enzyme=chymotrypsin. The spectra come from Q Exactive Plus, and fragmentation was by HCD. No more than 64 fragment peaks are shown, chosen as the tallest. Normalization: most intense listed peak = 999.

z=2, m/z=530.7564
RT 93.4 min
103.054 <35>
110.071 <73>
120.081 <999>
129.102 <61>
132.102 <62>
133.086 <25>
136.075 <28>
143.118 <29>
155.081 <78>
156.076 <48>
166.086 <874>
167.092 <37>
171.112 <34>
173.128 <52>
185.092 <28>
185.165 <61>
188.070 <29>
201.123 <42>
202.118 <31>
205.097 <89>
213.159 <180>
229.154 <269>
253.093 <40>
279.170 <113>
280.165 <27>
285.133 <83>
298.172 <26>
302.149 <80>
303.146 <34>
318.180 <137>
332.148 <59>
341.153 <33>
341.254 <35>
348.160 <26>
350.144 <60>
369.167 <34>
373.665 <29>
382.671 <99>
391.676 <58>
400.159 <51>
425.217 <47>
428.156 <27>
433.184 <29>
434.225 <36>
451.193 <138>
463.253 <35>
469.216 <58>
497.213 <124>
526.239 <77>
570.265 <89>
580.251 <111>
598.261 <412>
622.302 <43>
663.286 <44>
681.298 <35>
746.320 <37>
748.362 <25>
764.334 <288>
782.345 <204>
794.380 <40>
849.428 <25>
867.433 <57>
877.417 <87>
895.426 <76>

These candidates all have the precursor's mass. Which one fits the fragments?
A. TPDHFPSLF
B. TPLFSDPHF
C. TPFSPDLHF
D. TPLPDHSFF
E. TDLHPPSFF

Best fit: A
b and y ions that find a matching peak: 9 for A, 3 for B, 3 for C, 3 for D and 3 for E.

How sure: 0.99
Assigned peaks:
166.086	y1
279.170	y2
463.253	y4
451.193	b4
598.261	b5
348.160	b6++
782.345	b7
391.676	b7++
895.426	b8
433.184	b4-H2O
580.251	b5-H2O
764.334	b7-H2O
382.671	b7-H2O++
877.417	b8-H2O
171.112	a2
570.265	a5
867.433	a8
173.128	int. SL-CO
185.092	int. PS
201.123	int. SL
253.093	int. DH
285.133	int. HF
350.144	int. PDH
400.159	int. DHF
469.216	int. HFPS
497.213	int. PDHF
681.298	int. PDHFPS
110.071	imm. H
120.081	imm. F